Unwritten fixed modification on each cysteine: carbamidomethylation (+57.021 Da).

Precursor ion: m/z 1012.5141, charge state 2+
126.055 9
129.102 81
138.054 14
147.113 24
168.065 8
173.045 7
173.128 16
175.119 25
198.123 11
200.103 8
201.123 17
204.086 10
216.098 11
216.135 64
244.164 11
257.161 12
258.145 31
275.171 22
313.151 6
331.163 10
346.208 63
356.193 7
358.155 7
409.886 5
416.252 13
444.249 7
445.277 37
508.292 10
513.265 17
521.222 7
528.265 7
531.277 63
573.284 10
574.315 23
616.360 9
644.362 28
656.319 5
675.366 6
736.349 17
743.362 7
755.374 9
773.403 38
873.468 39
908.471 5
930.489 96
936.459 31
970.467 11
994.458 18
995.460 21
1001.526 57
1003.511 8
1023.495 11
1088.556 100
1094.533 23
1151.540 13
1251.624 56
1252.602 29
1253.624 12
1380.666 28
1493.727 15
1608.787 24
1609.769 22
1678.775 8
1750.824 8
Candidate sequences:
* SLSKDLEYSAGPTTEVAQK | 99%
Modifications: none | Molecular formula: C87H142N22O33 | Theoretical neutral mass: 2023.0110 Da | Intensity explained: 77% | Cleavages seen: 15 of 18 | Organism: Brachypodium distachyon | Observed mass: 2023.014 Da | Residues whose order the peaks leave open: S1-L2, S3-K4, P12-T13
Fragment ions: [(1088.556, "y11"), (930.489, "y9"), (129.102, "y1-H2O"), (216.135, "SK internal"), (346.208, "y3"), (531.277, "b5"), (1001.526, "y10"), (1251.624, "y12"), (873.468, "y8"), (773.403, "b7"), (445.277, "y4"), (936.459, "b8"), (258.145, "y2-NH3"), (1380.666, "y13"), (644.362, "b6"), (147.113, "y1"), (1608.787, "y15"), (574.315, "y5"), (1094.533, "b10"), (275.171, "y2"), (201.123, "b2"), (513.265, "b5-H2O"), (173.128, "a2"), (416.252, "b4"), (257.161, "y2-H2O"), (1023.495, "b9"), (216.098, "SAG internal"), (198.123, "SK-H2O internal"), (331.163, "SKD internal"), (1003.511, "parent-H2O++"), (200.103, "AQ internal"), (521.222, "DLEY internal"), (528.265, "PTTEV internal"), (675.366, "y6"), (313.151, "SAGP internal"), (908.471, "a8")]

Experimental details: The sample is from Brachypodium distachyon. Sample details: material: leaf; health: healthy; extract: co-immunoprecipitation eluate, in-gel trypsin digest. The peptides come from proteins digested with trypsin. Analysis was carried out on Q Exactive HF. These are deconvoluted peaks, so an ion of higher charge, the precursor included, can appear at its 1+ m/z.